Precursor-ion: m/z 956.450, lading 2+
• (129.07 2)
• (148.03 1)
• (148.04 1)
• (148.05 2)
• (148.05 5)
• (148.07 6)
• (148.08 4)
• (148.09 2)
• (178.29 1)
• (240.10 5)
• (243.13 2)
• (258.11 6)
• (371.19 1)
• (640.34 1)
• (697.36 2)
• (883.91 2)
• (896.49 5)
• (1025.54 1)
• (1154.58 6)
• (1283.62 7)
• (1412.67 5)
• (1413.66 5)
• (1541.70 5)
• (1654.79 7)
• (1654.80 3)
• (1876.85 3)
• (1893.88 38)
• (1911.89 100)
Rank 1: EQLEEEEEAKH(cam)NLEK
Reliability: uncertain, 45%
Other candidates: EQLEEEEEAK(cam)HNLEK (outside chance, 10%); EQLEEEEEAKHNLE(cam)K (outside chance, 10%)
The peaks do not settle the modification site.
Ion assignments, taking the likeliest candidate:
697.36,y5
896.49,y7
1025.54,y8
1154.58,y9
1283.62,y10
1412.67,y11
1541.70,y12
1654.79,y13
258.11,b2
371.19,b3
240.10,b2-H2O
1911.89,p

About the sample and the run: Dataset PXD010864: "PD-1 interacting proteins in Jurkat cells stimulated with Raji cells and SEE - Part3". The sample is from Homo sapiens. The proteins had been digested by trypsin. Data were collected on Orbitrap Fusion Lumos. Multiply charged fragments may be listed at their singly charged m/z, since the data were charge-deconvoluted.